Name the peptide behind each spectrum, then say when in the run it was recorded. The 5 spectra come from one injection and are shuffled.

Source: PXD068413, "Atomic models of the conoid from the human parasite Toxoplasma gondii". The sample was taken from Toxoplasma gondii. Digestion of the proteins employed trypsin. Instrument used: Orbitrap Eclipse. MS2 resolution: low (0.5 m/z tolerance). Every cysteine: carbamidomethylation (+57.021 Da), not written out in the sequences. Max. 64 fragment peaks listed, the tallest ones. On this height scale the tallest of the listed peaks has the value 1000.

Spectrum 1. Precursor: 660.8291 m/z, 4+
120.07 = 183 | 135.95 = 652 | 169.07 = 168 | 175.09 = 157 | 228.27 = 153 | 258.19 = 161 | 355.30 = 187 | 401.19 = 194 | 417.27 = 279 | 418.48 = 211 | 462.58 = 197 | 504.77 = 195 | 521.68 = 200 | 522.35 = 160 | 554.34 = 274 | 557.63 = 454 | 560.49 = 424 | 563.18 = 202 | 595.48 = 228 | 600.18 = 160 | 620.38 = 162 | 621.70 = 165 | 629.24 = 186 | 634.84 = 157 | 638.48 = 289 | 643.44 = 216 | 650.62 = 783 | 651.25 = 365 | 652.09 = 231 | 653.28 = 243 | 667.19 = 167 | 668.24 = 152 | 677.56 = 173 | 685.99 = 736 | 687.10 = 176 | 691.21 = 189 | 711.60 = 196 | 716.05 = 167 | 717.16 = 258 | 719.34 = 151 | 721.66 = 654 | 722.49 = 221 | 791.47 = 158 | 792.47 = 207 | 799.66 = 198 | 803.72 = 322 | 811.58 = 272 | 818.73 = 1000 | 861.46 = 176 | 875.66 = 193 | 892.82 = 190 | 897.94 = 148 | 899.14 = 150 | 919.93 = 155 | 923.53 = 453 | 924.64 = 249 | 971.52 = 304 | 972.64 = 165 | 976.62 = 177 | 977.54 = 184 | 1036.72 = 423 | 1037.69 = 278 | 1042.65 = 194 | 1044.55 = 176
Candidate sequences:
#1 AGGPDKIVQGLYAAGEAACASVHGANR, 0.99
Fragment annotation: 135.95 -> imm Y, 175.09 -> y1, 417.27 -> y4, 462.58 -> b10^2, 554.34 -> y5, 650.62 -> y13^2, 653.28 -> y6, 685.99 -> y14^2, 721.66 -> y15^2, 811.58 -> y8, 923.53 -> b10, 924.64 -> b10 M+1, 971.52 -> y9, 972.64 -> y9 M+1, 1036.72 -> b11, 1037.69 -> b11 M+1, 1042.65 -> y10
Eluted at 75.6 min

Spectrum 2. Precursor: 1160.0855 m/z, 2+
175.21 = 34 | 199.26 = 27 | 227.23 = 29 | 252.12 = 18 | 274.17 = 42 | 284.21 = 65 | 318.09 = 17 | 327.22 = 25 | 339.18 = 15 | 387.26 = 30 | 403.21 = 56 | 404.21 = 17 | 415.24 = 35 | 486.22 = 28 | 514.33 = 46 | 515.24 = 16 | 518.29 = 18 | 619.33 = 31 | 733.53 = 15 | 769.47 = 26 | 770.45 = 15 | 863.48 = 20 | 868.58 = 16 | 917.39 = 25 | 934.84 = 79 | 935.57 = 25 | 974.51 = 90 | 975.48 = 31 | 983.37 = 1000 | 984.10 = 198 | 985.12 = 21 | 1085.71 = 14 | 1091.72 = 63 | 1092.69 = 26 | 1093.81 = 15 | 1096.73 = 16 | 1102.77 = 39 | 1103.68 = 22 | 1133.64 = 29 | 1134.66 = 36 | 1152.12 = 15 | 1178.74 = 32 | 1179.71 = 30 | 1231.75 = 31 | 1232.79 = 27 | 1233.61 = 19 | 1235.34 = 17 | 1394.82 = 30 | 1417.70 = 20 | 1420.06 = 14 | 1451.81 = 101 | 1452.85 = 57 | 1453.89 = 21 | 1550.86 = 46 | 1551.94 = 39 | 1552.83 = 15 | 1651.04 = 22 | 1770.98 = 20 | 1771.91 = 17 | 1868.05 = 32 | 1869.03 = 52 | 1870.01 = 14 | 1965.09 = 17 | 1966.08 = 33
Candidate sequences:
#1 LLGAPPGYVGYEQGGQLTDEVR, 0.99
Fragment annotation: 175.21 -> y1, 199.26 -> a2, 227.23 -> b2, 274.17 -> y2, 284.21 -> b3, 327.22 -> a4, 403.21 -> y3, 404.21 -> y3 M+1, 518.29 -> y4, 619.33 -> y5, 769.47 -> b8, 770.45 -> b8 M+1, 868.58 -> b9, 917.39 -> y8, 934.84 -> y17^2, 974.51 -> y9, 975.48 -> y9 M+1, 983.37 -> y18^2, 1102.77 -> y10, 1231.75 -> y11, 1232.79 -> y11 M+1, 1394.82 -> y12, 1451.81 -> y13, 1452.85 -> y13 M+1, 1550.86 -> y14, 1551.94 -> y14 M+1, 1868.05 -> y17
Eluted at 74.6 min

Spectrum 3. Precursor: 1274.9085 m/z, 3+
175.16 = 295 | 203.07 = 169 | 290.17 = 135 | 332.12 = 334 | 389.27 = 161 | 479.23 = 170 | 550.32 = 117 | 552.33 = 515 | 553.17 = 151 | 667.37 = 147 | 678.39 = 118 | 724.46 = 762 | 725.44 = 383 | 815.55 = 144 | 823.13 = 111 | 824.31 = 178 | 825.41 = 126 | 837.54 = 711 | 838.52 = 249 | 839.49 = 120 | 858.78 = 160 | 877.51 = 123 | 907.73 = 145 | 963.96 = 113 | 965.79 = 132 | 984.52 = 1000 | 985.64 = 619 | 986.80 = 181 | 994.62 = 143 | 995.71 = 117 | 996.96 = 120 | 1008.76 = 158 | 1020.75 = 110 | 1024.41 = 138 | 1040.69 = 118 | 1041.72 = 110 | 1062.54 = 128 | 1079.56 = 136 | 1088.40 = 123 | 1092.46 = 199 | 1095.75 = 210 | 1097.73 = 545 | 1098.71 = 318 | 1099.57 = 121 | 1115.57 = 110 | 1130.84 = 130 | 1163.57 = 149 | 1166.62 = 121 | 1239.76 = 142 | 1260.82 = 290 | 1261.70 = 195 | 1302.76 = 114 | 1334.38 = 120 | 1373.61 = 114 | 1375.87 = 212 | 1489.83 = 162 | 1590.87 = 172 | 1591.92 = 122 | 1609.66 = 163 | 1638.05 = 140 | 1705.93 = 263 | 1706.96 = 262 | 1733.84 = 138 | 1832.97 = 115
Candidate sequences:
#1 SDEFAGTSGGQHGAATTSAVGDIDTNDYLFLGDYVDR, 0.99
Fragment annotation: 175.16 -> y1 or a2, 203.07 -> b2, 290.17 -> y2, 332.12 -> b3, 389.27 -> y3, 479.23 -> b4, 550.32 -> b5, 552.33 -> y4, 553.17 -> y4 M+1, 667.37 -> y5, 724.46 -> y6, 725.44 -> y6 M+1, 823.13 -> b18-H2O^2, 837.54 -> y7, 838.52 -> y7 M+1, 984.52 -> y8, 985.64 -> y8 M+1, 1097.73 -> y9, 1098.71 -> y9 M+1, 1260.82 -> y10, 1261.70 -> y10 M+1, 1302.76 -> b14, 1373.61 -> b15, 1375.87 -> y11, 1489.83 -> y12, 1590.87 -> y13, 1591.92 -> y13 M+1, 1705.93 -> y14, 1706.96 -> y14 M+1, 1733.84 -> b19, 1832.97 -> b20
Eluted at 90.2 min

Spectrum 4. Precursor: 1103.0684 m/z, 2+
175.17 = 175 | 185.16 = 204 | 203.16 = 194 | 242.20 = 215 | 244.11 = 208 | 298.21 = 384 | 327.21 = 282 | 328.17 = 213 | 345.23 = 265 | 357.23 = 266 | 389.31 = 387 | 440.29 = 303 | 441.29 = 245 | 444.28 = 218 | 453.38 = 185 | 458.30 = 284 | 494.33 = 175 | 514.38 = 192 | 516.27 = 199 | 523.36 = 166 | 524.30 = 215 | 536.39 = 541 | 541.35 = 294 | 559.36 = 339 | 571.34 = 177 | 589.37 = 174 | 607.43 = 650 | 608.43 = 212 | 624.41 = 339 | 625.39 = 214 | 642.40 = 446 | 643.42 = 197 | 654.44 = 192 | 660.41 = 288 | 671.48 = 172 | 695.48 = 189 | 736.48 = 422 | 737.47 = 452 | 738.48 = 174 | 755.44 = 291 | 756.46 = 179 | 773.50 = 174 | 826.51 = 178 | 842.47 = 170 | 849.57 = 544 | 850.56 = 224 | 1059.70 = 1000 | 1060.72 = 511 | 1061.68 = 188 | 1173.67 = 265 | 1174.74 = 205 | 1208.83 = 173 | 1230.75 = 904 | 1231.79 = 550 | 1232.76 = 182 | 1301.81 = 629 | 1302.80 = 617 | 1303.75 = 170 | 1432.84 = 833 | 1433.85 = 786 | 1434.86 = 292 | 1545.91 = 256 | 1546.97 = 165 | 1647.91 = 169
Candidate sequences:
#1 TTIQDTIMAGNPILEAFGNAK, 0.99
Fragment annotation: 175.17 -> a2, 185.16 -> b2-H2O, 203.16 -> b2, 298.21 -> b3-H2O, 389.31 -> y4, 444.28 -> b4, 536.39 -> y5, 541.35 -> b5-H2O, 559.36 -> b5, 589.37 -> y6-H2O, 607.43 -> y6, 608.43 -> y6 M+1, 642.40 -> b6-H2O, 660.41 -> b6, 736.48 -> y7, 755.44 -> b7-H2O, 773.50 -> b7, 849.57 -> y8, 850.56 -> y8 M+1, 1059.70 -> y10, 1060.72 -> y10 M+1, 1173.67 -> y11, 1174.74 -> y11 M+1, 1230.75 -> y12, 1231.79 -> y12 M+1, 1301.81 -> y13, 1302.80 -> y13 M+1, 1432.84 -> y14, 1433.85 -> y14 M+1, 1545.91 -> y15, 1546.97 -> y15 M+1
Eluted at 105.6 min

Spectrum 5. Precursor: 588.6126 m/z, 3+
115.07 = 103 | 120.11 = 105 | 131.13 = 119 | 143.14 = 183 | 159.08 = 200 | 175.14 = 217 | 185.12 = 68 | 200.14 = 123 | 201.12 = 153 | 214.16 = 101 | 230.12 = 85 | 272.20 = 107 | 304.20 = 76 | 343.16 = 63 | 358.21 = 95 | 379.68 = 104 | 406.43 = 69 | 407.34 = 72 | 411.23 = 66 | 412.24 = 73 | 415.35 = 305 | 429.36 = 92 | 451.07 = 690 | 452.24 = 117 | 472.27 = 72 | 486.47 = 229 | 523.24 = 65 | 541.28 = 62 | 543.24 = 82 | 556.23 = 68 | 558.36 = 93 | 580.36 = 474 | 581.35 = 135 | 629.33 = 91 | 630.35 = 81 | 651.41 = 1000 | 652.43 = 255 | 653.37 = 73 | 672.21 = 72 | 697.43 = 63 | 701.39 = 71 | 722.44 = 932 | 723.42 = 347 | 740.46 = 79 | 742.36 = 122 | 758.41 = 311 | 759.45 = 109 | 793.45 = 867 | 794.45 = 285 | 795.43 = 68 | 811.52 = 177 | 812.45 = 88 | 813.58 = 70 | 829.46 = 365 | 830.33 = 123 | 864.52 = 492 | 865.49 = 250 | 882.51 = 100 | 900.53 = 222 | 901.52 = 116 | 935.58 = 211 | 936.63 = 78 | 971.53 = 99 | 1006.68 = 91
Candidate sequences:
#1 SAAQAEAEAAAAAAEFER, 0.99
Fragment annotation: 120.11 -> imm F, 131.13 -> a2, 159.08 -> b2, 175.14 -> y1, 230.12 -> b3, 304.20 -> y2, 358.21 -> b4, 406.43 -> b9-H2O^2, 411.23 -> b5-H2O, 412.24 -> b5-NH3, 415.35 -> b9^2, 429.36 -> b5, 451.07 -> b10^2, 486.47 -> b11^2, 541.28 -> b6-NH3, 558.36 -> b6, 580.36 -> y4, 581.35 -> y4 M+1, 629.33 -> b7, 651.41 -> y5, 652.43 -> y5 M+1, 722.44 -> y6, 723.42 -> y6 M+1, 740.46 -> b8-H2O, 758.41 -> b8, 759.45 -> b8 M+1, 793.45 -> y7, 794.45 -> y7 M+1, 829.46 -> b9, 830.33 -> b9 M+1, 864.52 -> y8, 865.49 -> y8 M+1, 882.51 -> b10-H2O, 900.53 -> b10, 901.52 -> b10 M+1, 935.58 -> y9, 936.63 -> y9 M+1, 971.53 -> b11, 1006.68 -> y10
Eluted at 71.6 min